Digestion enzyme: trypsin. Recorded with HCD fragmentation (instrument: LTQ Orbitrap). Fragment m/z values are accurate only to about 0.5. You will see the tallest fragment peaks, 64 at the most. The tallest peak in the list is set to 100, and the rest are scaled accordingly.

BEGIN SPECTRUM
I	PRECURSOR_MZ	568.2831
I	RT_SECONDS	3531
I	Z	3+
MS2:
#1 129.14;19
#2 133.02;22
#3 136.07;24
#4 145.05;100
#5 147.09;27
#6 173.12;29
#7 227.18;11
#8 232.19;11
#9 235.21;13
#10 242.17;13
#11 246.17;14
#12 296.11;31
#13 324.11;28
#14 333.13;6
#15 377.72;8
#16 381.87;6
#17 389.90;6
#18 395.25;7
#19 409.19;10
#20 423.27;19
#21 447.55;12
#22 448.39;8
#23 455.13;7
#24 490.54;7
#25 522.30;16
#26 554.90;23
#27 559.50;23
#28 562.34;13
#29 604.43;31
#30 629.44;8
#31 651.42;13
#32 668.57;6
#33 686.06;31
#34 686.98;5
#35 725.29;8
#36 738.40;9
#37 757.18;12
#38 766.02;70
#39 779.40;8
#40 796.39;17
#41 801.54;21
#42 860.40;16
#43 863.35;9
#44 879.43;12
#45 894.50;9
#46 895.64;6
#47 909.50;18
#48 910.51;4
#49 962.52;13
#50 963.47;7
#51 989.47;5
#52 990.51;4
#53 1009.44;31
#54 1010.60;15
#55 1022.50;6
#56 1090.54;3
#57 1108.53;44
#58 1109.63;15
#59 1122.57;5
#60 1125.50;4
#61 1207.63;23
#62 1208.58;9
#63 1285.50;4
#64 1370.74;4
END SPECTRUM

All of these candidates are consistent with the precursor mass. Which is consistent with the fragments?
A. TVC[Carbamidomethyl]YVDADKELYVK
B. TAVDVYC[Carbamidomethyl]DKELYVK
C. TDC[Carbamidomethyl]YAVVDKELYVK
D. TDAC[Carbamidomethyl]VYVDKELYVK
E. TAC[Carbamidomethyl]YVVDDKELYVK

E
Matches among the b and y ions: 11 for A, 12 for B, 10 for C, 11 for D and 20 for E.

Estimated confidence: 99%
Fragment ions: y1-H2O = 129.14, imm Y = 136.07, a2 = 145.05, y1 = 147.09, b2 = 173.12, y2 = 246.17, b3 = 333.13, y3 = 409.19, y7(2+) = 447.55, y4 = 522.30, y9(2+) = 554.90, prec-H2O(3+) = 562.34, y10(2+) = 604.43, y5 = 651.42, y11(2+) = 686.06, y12(2+) = 766.02, y6 = 779.40, y13(2+) = 801.54, y7 = 894.50, y7+i = 895.64, y8 = 1009.44, y8+i = 1010.60, y9-H2O = 1090.54, y9 = 1108.53, y9+i = 1109.63, y10 = 1207.63, y10+i = 1208.58, y11 = 1370.74